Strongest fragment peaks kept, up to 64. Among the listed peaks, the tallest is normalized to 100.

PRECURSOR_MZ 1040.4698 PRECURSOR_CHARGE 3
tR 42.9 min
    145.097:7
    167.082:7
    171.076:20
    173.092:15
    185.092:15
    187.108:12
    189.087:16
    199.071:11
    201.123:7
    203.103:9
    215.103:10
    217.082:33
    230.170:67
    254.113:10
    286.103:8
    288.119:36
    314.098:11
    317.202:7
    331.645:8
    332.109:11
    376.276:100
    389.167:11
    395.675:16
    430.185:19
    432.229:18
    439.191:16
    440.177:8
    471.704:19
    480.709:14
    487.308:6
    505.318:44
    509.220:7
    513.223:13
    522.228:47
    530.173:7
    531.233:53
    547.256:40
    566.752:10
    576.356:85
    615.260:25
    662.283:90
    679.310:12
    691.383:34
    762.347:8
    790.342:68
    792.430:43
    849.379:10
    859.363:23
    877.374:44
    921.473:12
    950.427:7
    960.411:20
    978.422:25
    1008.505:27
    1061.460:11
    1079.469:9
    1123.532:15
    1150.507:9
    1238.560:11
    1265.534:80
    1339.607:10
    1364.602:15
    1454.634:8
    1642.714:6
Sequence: (tmt)-SDDDQSTTADVLSTDTDDSETDAEK(tmt) - 99%
PTMs: a TMT 6/10/11-plex tag on the N-terminus and a TMT 6/10/11-plex tag on K25; Molecular formula: C118[13C]8H201N29[15N]2O60; Calculated monoisotopic mass: 3118.3839 Da; Explained intensity: 80%; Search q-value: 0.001; Protein: Rhoptry neck protein 3 (PF3D7_1252100, Q8I4R5); Precursor neutral mass: 3118.388 Da; Residues the ladder does not order: S13-T14
Peak labels: y1 at 376.28, b4 at 662.28, y3 at 576.36, b10 at 1265.53, b5 at 790.34, whole tag at 230.17, b6 at 877.37, y2 at 505.32, y5 at 792.43, b3 at 547.26, int TAD at 288.12, y4 at 691.38, int TD at 217.08, y7 at 1008.51, b7 at 978.42, b6-H2O at 859.36, int ST-H2O at 171.08, b7-H2O at 960.41, b2 at 432.23, int ST at 189.09, int TT-H2O at 185.09, y8 at 1123.53, b11 at 1364.60, int TA at 173.09, y6 at 921.47, int DV-CO at 187.11, int DTD at 332.11, int TTAD at 389.17, int DTD-H2O at 314.10, int TD-H2O at 199.07, y9 at 1238.56, b8-H2O at 1061.46, int DV at 215.10, y10 at 1339.61, a6 at 849.38, b8 at 1079.47, b9 at 1150.51, int TT at 203.10, a5 at 762.35, y11 at 1454.63, int LS at 201.12, b1 at 317.20, int TA-CO at 145.10, a7 at 950.43, y13 at 1642.71, y2-H2O at 487.31

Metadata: The sample material stems from Plasmodium falciparum. Sample details: run type: fraction series; material: live cells; treatment: SC83288 dose series and vehicle (DMSO); thermal challenge temperature: 37 °C; TMT channels: 10-point SC83288 concentration range and DMSO; fraction: 8. Enzymatic digestion was performed using trypsin. Tandem mass spectra were obtained on Q Exactive by means of HCD fragmentation.